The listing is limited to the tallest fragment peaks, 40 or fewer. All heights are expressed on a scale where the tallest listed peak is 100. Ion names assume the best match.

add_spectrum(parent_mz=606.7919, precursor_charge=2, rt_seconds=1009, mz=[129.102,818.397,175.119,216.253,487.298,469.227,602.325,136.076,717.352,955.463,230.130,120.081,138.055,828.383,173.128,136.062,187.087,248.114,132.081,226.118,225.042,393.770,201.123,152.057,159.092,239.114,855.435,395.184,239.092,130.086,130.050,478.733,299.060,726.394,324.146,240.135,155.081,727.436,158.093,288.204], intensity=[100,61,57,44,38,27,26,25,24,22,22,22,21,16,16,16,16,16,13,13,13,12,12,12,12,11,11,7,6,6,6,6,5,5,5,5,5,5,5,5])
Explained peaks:
| m/z | ion |
|---|---|
| 175.119 | y1 |
| 288.204 | y2 |
| 487.298 | y4 |
| 602.325 | y5 |
| 717.352 | y6 |
| 818.397 | y7 |
| 955.463 | y8 |
| 395.184 | b3 |
| 158.093 | y1-17 |
| 469.227 | y8-18^2+ |
| 230.130 | a2 |
| 239.114 | int. HT |
| 324.146 | int. WH |
| 159.092 | imm W |
Suggested sequence: AWHTDDQALR
Assignment confidence: firm
Other possibilities: none close
Modified residues: none; Calculated mass: 1211.5683 Da; Share of listed intensity explained: 43%; Bonds covered: 7 of 9; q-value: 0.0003; Peptide ends: one end was not made by the enzyme

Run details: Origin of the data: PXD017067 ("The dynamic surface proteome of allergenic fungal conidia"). The study profiles surface-exposed and secreted proteins of allergenic fungal conidia by trypsin shaving, comparing the Aspergillus fumigatus surface proteome across growth temperatures and germination stages, and extends the comparison to Alternaria alternata, Penicillium rubens and Cladosporium herbarum. Sample details: organism: Alternaria alternata; material: resting conidia. The proteins had been digested by trypsin. Instrument of acquisition: Q Exactive.